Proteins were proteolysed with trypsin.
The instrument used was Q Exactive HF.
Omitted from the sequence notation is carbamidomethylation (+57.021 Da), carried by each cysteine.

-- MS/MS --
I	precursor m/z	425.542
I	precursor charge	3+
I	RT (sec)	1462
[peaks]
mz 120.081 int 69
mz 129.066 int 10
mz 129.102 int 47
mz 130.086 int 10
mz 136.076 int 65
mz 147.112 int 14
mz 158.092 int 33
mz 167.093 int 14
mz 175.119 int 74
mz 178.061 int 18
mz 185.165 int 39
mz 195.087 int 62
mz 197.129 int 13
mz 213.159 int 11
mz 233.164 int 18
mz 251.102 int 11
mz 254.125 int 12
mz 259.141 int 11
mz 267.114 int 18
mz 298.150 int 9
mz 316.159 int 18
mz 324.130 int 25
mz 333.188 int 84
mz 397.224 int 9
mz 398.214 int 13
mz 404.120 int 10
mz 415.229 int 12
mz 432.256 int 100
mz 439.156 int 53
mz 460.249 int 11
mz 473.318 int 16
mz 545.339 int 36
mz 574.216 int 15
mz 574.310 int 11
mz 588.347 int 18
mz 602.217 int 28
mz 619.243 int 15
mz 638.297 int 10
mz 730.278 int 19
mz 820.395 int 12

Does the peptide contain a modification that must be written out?
None to report.

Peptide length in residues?
Number of residues: 11.

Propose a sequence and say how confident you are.
GHEDYQIVGTR
Estimated probability: 0.99

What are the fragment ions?
immonium Y = 136.08, y1-NH3 = 158.09, a2 = 167.09, y1 = 175.12, IV-CO internal = 185.17, b2 = 195.09, IV internal = 213.16, y2-NH3 = 259.14, y3-NH3 = 316.16, b3 = 324.13, y3 = 333.19, y4-NH3 = 415.23, y4 = 432.26, b4 = 439.16, y5 = 545.34, b5 = 602.22, b6 = 730.28

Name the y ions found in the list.
y1, y3, y4 and y5.

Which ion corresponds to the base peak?
The peak at m/z 432.256 is the ion y4, which here means the last 4 residues (VGTR), charge 1+.

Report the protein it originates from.
UDP-N-acetylmuramoyl-L-alanyl-D-glutamate--2,6-diaminopimelate ligase (murE, B4F116, Proteus mirabilis), residues 467 to 477.

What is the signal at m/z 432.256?
m/z: 432.256 | Ion: y4 | Description: the last 4 residues (VGTR), charge 1+